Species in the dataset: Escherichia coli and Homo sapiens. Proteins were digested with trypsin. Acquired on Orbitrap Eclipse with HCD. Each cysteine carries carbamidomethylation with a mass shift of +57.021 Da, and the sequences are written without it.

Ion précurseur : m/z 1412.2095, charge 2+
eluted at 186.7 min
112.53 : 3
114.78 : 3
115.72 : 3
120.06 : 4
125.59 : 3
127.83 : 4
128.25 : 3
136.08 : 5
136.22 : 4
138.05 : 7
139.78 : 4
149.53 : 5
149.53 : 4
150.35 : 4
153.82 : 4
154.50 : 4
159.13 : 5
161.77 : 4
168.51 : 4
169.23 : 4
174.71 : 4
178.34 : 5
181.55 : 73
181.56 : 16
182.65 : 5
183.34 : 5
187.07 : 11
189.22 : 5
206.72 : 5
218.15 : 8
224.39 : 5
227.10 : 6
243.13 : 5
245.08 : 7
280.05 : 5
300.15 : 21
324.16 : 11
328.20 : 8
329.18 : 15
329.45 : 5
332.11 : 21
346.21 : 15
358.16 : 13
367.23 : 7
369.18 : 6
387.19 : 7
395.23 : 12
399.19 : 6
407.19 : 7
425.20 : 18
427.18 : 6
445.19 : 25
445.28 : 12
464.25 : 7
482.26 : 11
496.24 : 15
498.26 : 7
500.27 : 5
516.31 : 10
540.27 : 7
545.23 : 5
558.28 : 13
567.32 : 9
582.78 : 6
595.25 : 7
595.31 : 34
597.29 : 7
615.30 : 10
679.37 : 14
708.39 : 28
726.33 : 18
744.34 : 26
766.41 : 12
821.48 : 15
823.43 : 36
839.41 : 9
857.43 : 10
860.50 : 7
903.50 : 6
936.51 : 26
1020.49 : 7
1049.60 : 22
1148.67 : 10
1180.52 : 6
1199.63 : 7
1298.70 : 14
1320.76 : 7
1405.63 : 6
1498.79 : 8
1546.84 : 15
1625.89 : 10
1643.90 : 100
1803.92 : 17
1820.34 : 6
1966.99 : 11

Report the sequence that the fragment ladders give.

Converting the precursor at m/z 1412.2095 (2+) to neutral mass gives 2822.404 Da.

We read the y series from the C-terminus, starting from water plus a proton (19.018):
y2 218.15: +199.13 = maybe A + K; order not shown
y3 346.21: +128.06 = Q
y4 445.28: +99.07 = V
y5 516.31: +71.03 = A
y6 679.37: +163.06 = Y
y7 766.41: +87.04 = S
y8 823.43: +57.02 = G
y9 936.51: +113.08 = L/I
y10 1049.60: +113.09 = L/I
y11 1148.67: +99.07 = V
y13 1320.76: +172.09 = maybe A + T; order not shown
y15 1546.84: +226.08 = maybe E + P; order not shown
y16 1643.90: +97.06 = P
y17 1803.92: +160.02 = C(+57.02)
y18 1966.99: +163.07 = Y
Taking the last y ion from MH+ leaves 856.42 = a gap, not read here

b series | from N-terminus | start H+ (1.007):
b? 187.07: +186.06 = maybe W, or A + D, or E + G; order not shown
b? 300.15: +113.08 = L/I
b? 500.27: +200.12 = maybe L/I + S, or T + V; order not shown
b? 615.30: +115.03 = D
b? 744.34: +129.04 = E
b? 857.43: +113.09 = L/I
b? 1020.49: +163.06 = Y
b? 1180.52: +160.03 = C(+57.02)

These steps get as far as (186.06 Da)L(200.12 Da)DELYCP(226.08 Da)(172.09 Da)VLLGSYAVQ(199.13 Da), leaving the gaps open. Read L as L or I.

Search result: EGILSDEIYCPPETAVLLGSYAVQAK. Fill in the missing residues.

- EG: calculated 186.064, observed 186.06
- LS: calculated 200.116, observed 200.12
- PE: calculated 226.095, observed 226.08
- TA: calculated 172.085, observed 172.09
- AK: calculated 199.132, observed 199.13
The whole peptide comes to 2822.405 Da, against 2822.404 measured.

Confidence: 98%
Peak annotations:
ion	m/z
imm. Y	136.08
b2	187.07
y2	218.15
internal-PE	227.10
internal-EI	243.13
internal-DE	245.08
b3	300.15
internal-PPE	324.16
y3-H2O	328.20
y3-NH3	329.18
internal-SDE	332.11
y3	346.21
internal-DEI	358.16
b4-H2O	395.23
internal-PETA	399.19
internal-PPET	425.20
internal-LSDE	445.19
y4	445.28
b5-H2O	482.26
internal-PPETA	496.24
b5	500.27
y5	516.31
internal-PPETAV	595.31
b6-H2O	597.29
b6	615.30
y6	679.37
b7-H2O	726.33
b7	744.34
y7	766.41
y8	823.43
b8-H2O	839.41
b8	857.43
y9	936.51
b9	1020.49
y10	1049.60
y11	1148.67
b10	1180.52
y13	1320.76
y15	1546.84
y16-H2O	1625.89
y16	1643.90
y17	1803.92
y18	1966.99